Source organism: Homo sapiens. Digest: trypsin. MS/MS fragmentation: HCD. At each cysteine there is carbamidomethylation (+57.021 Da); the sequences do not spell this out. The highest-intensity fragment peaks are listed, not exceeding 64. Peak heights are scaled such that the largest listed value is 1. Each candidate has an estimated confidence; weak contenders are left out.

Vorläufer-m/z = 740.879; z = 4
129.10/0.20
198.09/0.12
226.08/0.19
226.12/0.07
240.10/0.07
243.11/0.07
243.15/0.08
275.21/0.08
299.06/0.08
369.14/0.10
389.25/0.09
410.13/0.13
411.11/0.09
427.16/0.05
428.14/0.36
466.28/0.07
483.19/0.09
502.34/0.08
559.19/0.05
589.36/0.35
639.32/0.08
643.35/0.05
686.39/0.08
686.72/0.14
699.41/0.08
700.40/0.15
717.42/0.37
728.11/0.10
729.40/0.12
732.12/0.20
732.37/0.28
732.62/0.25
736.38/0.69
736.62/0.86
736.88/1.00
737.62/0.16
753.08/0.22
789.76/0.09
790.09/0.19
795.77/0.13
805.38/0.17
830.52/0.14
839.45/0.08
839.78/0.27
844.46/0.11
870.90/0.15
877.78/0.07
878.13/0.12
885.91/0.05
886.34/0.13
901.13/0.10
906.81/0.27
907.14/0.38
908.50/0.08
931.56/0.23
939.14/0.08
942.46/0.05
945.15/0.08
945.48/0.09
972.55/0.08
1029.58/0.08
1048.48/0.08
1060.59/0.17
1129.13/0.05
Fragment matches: 275.21 y2 +KK, 389.25 y3 +N, 502.34 y4 +I, 589.36 y5 +S, 717.42 y6 +Q, 830.52 y7 +L, 931.56 y8 +T, 466.28 y8^2+, 1060.59 y9 +E, 844.46 y14^2+, 908.50 y15^2+ +K, 972.55 y16^2+ +Q, 686.39 y17^3+ +L, 729.40 y18^3+ +E, 1129.13 y19^2+ +A, 753.08 y19^3+, 795.77 y20^3+ +Q, 839.45 y21^3+ +M, 877.78 y22^3+ +D, 906.81 y23^3+ +S, 243.11 b2 +QN, 129.10 y1-18, 699.41 y6-18, 700.40 y6-17, 643.35 y11-17^2+, 226.08 b2-17, 427.16 b4-18, 428.14 b4-17, 559.19 b5-17, 886.34 b8-18, 885.91 b15-17^2+, 942.46 b16-17^2+, 736.38 parent-18^4+, 736.62 parent-17^4+, 243.15 NK internal, 686.72 y17^3+ 13C, 736.88 parent-17^4+ 13C
Peptide: QNSDMQAELQKKQEELETLQSINKK
Posterior probability: 99%
Theoretical neutral mass: 2959.4921 Da
Backbone bonds with an ion: 18 of 24
Measured neutral mass: 2959.487 Da
Order not shown by the fragments: Q1-N2, K12-L16